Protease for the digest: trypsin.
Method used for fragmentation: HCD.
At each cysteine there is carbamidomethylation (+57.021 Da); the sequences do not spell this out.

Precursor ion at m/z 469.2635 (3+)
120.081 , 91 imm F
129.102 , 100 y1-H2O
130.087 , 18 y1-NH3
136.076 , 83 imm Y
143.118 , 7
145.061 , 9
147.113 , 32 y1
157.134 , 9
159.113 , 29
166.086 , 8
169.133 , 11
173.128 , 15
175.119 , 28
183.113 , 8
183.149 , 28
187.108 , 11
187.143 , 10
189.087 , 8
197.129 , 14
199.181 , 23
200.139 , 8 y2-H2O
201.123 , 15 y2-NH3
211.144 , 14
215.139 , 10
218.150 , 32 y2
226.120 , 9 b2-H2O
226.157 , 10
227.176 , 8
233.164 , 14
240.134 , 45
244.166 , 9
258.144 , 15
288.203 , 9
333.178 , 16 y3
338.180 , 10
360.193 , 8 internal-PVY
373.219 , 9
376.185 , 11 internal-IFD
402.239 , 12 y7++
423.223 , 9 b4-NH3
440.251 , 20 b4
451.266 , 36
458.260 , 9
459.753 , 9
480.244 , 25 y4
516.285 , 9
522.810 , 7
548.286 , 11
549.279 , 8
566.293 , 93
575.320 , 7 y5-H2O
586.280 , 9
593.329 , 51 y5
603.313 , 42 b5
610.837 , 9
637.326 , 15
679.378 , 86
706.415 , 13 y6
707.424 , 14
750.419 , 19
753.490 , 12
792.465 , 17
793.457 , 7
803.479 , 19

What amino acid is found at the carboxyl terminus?
Lysine (K).

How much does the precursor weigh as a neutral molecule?
Computed: 1404.769 Da. Method: (m/z − 1.00728) × 3.

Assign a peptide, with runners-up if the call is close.
* DKPVYPIIFDAK	99%

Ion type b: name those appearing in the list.
b4 and b5.

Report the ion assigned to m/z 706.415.
Ion: y6. m/z: 706.415. Corresponds to the last 6 residues (IIFDAK), charge 1+.

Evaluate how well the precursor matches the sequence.
Error +2.4 ppm vs. calculated m/z 469.2624.

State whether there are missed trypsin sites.
No missed sites.